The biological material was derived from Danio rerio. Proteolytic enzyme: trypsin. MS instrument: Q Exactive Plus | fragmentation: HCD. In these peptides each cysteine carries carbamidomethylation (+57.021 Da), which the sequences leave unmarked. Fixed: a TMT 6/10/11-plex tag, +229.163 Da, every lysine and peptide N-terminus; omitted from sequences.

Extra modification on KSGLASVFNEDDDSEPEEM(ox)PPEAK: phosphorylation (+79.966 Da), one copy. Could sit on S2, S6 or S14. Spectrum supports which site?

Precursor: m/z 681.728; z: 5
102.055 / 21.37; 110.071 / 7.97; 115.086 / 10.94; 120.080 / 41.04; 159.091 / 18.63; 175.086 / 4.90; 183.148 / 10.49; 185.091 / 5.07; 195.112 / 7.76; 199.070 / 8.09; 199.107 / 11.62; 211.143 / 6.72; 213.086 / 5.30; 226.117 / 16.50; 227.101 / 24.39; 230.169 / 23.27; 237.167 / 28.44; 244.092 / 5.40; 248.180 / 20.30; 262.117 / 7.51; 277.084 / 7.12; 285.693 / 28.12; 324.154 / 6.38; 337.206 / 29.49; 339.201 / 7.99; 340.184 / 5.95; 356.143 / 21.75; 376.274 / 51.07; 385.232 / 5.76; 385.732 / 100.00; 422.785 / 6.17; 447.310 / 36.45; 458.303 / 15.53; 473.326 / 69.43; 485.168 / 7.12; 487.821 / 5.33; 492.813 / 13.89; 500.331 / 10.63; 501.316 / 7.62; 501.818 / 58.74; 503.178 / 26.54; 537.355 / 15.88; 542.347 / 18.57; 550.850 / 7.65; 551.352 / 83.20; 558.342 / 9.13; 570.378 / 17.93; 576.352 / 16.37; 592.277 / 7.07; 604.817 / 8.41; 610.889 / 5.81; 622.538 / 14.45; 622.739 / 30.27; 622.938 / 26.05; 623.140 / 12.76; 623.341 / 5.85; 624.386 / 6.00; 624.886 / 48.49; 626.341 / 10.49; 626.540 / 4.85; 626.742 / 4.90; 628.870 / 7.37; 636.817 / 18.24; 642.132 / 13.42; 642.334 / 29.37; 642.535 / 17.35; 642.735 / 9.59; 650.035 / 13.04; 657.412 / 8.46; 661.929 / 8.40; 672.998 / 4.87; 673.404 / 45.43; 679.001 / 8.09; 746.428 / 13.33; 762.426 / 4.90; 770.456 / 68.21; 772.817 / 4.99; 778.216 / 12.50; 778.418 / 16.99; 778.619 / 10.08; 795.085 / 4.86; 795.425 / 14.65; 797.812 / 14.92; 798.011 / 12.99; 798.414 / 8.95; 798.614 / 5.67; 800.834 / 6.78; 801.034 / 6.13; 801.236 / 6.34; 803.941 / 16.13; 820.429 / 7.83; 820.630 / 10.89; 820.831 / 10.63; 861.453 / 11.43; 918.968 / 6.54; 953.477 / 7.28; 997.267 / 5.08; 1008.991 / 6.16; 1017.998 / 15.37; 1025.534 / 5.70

Position of the modification: S14. Written out: KSGLASVFNEDDDS(ph)EPEEM(ox)PPEAK. S14 fits b_6^2 at 501.818, b_7^2 at 551.352 and b_8^2 at 624.886; the alternative, S6, fails to. Supporting ion data: b_6^2 at 501.818, b_7^2 at 551.352 and b_8^2 at 624.886. Fit: S14, not S2.

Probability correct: 0.99
Labelled peaks:
102.06 → imm. E
120.08 → imm. F
195.11 → int. PP
199.11 → int. EP-CO
227.10 → int. EP
230.17 → tag ion
244.09 → int. NE
262.12 → int. FN
277.08 → int. EM(ox)
324.15 → int. PPE
337.21 → y_4^2
356.14 → int. EPE
376.27 → y_1
385.73 → y_5^2
422.79 → b_4^2
447.31 → y_2
458.30 → b_5^2
492.81 → b_6-H2O^2
501.82 → b_6^2
503.18 → int. PEEM(ox)
542.35 → b_7-H2O^2
551.35 → b_7^2
558.34 → y_3-H2O
576.35 → y_3
604.82 → y_9-CH4SO^2
624.89 → b_8^2
636.82 → y_9^2
673.40 → y_4
746.43 → b_10^2
770.46 → y_5
795.43 → b_11-NH3^2
803.94 → b_11^2
861.45 → b_12^2
918.97 → b_13^2
953.48 → b_14-H3PO4^2
1018.00 → b_15-H3PO4^2